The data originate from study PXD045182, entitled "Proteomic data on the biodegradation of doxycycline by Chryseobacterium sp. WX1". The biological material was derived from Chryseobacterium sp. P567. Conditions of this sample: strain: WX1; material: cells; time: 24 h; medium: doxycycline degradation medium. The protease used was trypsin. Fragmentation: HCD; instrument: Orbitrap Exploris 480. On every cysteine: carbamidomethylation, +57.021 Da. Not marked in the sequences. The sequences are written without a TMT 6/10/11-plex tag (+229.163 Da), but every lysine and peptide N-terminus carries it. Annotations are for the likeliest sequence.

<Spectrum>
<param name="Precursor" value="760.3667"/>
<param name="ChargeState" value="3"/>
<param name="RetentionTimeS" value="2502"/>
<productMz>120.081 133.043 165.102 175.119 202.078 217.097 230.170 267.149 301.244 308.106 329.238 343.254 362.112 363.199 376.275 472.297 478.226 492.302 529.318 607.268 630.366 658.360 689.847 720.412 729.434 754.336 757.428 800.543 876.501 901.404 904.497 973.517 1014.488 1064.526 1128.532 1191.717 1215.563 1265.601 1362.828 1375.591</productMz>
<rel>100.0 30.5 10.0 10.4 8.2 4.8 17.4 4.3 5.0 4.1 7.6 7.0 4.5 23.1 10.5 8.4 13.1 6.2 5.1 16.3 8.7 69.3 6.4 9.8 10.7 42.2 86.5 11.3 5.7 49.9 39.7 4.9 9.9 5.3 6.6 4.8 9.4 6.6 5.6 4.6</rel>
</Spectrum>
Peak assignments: 120.081 is Imm-F; 757.428 is b5; 658.360 is b4; 901.404 is y7; 754.336 is y6; 904.497 is b6; 133.043 is Imm-C(cam); 363.199 is y3; 230.170 is cleaved tag; 607.268 is y5; 478.226 is y4; 729.434 is a5; 175.119 is y1; 1014.488 is y8; 1215.563 is y10; 630.366 is a4; 472.297 is b2; 343.254 is b1; 1128.532 is y9; 1265.601 is b9; 876.501 is a6; 1064.526 is b7; 529.318 is b3; 1375.591 is y11; 362.112 is internal-CSN; 308.106 is internal-FC
What it could be:
  IEGEVFCSNLFFEDSTR (prob. 0.99)
Modifications: only the fixed ones
Calculated monoisotopic mass: 2278.0779 Da
Precursor error: +0.2 ppm
Backbone bonds with an ion: 15 of 16